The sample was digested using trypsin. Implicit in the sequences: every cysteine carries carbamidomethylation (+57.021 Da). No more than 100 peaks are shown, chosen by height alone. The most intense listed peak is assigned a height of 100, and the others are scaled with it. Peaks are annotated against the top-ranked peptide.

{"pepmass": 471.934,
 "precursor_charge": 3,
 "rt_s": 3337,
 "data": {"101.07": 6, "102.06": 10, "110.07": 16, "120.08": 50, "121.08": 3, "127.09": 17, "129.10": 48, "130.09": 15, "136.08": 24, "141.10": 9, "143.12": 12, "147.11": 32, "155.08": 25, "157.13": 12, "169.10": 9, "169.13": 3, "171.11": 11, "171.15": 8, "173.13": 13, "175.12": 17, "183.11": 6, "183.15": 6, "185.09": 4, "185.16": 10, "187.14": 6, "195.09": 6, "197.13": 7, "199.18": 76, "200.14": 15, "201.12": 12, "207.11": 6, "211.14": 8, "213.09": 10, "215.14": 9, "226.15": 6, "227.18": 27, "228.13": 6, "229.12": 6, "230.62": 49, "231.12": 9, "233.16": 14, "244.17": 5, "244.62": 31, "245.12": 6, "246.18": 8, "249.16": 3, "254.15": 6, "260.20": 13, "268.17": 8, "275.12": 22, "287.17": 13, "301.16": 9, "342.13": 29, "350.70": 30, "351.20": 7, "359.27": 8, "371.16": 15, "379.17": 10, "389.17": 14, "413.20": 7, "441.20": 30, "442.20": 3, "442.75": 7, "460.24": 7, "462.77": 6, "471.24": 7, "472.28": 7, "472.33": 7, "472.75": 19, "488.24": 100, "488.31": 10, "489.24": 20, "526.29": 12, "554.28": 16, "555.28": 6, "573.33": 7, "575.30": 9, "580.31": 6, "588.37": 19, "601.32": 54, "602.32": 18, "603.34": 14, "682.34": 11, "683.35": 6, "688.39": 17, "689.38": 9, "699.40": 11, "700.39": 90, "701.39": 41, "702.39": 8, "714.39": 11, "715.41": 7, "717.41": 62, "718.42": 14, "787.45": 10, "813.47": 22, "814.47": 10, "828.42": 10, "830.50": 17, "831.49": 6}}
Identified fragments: 147.11: y1 | 260.20: y2 | 359.27: y3 | 488.31: y4 | 603.34: y5 | 700.39: y6 | 350.70: y6++ | 813.47: y7 | 275.12: b2 | 389.17: b3 | 195.09: b3++ | 488.24: b4 | 244.62: b4++ | 601.32: b5 | 301.16: b5++ | 129.10: y1-H2O | 130.09: y1-NH3 | 371.16: b3-H2O | 460.24: a4 | 573.33: a5 | 342.13: PDE internal | 441.20: PDEV internal | 554.28: PDEVL internal | 102.06: immonium E | 110.07: immonium H | 245.12: b4++ 13C | 351.20: y6++ 13C | 442.20: PDEV internal 13C | 489.24: b4 13C | 555.28: PDEVL internal 13C | 602.32: b5 13C | 701.39: y6 13C | 702.39: y6 13C2 | 814.47: y7 13C
Suggested sequence: HHNVILPDEVLK
Chance of being right: 99%
Elemental formula: C64H104N18O18; Intensity explained: 47%; Bond coverage: 10 of 11; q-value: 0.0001; Neutral mass: 1412.780 Da; Stretches of unproven order: none